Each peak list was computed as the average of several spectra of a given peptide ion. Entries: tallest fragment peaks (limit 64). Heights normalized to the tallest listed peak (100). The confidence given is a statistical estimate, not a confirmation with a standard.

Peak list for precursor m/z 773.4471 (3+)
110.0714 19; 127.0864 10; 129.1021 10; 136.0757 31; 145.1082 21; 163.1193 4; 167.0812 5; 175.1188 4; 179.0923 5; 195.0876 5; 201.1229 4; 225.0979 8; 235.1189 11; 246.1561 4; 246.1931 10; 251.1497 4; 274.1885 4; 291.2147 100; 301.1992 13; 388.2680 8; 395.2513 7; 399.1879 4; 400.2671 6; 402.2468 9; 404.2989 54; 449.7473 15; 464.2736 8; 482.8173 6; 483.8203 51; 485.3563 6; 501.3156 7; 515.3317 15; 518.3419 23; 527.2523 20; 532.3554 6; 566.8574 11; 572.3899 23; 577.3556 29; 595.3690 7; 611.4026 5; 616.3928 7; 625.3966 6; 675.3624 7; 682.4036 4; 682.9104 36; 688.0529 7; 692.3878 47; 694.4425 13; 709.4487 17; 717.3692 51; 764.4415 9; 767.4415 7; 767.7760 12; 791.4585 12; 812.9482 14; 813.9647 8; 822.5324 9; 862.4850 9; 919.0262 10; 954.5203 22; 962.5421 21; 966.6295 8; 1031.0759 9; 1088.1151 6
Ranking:
  (itraq4)-LHSLVK(itraq4)PSVDYVC(cam)QLK(itraq4), 99%
Calculated mass: 2317.3193 Da | Share of listed intensity explained: 70% | Backbone bonds with an ion: 13 of 15 | Stretches of unproven order: P7-V9
Peak annotations: 291.2147 [y(1)], 404.2989 [y(2)], 483.8203 [b(6) 2+], 692.3878 [y(4)], 682.9104 [b(10) 2+], 136.0757 [immonium Y], 577.3556 [b(4)-H2O], 572.3899 [internal SLVK(itraq4)], 954.5203 [y(6)], 145.1082 [cleaved tag], 962.5421 [y(14) 2+], 110.0714 [immonium H], 515.3317 [y(3)-NH3], 812.9482 [y(11) 2+], 694.4425 [b(5)], 791.4585 [y(5)], 767.7760 [p-NH3 3+], 566.8574 [b(8)-H2O 2+], 919.0262 [y(13) 2+], 1031.0759 [y(15) 2+], 764.4415 [b(11) 2+], 862.4850 [y(12) 2+], 464.2736 [b(3)-H2O], 966.6295 [b(6)], 225.0979 [internal HS], 616.3928 [b(9)-H2O 2+], 595.3690 [b(4)], 395.2513 [b(2)], 767.4415 [p-H2O 3+], 675.3624 [y(4)-NH3], 532.3554 [y(3)], 625.3966 [b(9) 2+], 485.3563 [internal LVK(itraq4)], 274.1885 [y(1)-NH3], 201.1229 [internal SL], 399.1879 [internal PSVD]

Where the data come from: Organism: Plasmodium falciparum. MS2 fragmentation method: HCD.